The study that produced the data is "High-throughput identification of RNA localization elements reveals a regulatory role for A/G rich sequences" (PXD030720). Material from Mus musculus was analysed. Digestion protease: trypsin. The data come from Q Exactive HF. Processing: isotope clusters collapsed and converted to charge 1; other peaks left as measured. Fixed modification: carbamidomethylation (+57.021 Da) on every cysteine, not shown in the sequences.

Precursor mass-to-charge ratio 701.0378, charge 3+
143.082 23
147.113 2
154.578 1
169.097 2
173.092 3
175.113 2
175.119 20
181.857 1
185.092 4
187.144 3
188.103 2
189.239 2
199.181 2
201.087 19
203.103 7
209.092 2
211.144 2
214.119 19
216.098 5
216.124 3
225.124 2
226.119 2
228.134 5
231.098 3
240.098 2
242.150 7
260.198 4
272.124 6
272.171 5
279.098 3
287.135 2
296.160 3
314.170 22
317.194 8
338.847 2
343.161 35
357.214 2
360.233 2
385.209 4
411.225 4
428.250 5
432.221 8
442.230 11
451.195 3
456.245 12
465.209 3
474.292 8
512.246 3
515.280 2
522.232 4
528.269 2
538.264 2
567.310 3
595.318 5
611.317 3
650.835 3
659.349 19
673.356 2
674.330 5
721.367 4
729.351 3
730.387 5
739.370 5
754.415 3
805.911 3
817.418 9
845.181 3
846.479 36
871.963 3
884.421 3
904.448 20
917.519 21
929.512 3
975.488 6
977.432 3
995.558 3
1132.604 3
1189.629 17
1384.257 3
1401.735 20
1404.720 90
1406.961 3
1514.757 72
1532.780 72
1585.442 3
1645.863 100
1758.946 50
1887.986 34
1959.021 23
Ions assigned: 175.119 = y1 +R; 846.479 = y8; 917.519 = y9 +A; 1132.604 = y11 +SQ; 1189.629 = y12 +G; 595.318 = y12++; 659.349 = y13++ +Q; 1404.720 = y14 +S; 1532.780 = y15 +Q; 1645.863 = y16 +L; 1758.946 = y17 +L; 1887.986 = y18 +E; 1959.021 = y19 +A; 143.082 = b2 +AA; 214.119 = b3 +A; 343.161 = b4 +E; 456.245 = b5 +L; 650.835 = y13-NH3++; 1514.757 = y15-H2O; 428.250 = a5; 173.092 = internal-AE-CO; 188.103 = internal-QS-CO; 201.087 = internal-AE; 216.098 = internal-QS; 242.150 = internal-LQ; 272.124 = internal-AAE; 287.135 = internal-SQA; 296.160 = internal-AEL-H2O; 314.170 = internal-AEL; 385.209 = internal-AAEL
Rank 1: AAAELLQSQGSQAGGSQTLKR (0.99)
Modifications: none | Elemental formula: C86H149N29O32 | Calculated monoisotopic mass: 2100.0923 Da | Error: -0.4 ppm | Bond coverage: 12 of 20 | Residues the ladder does not order: S11-Q12, G14-K20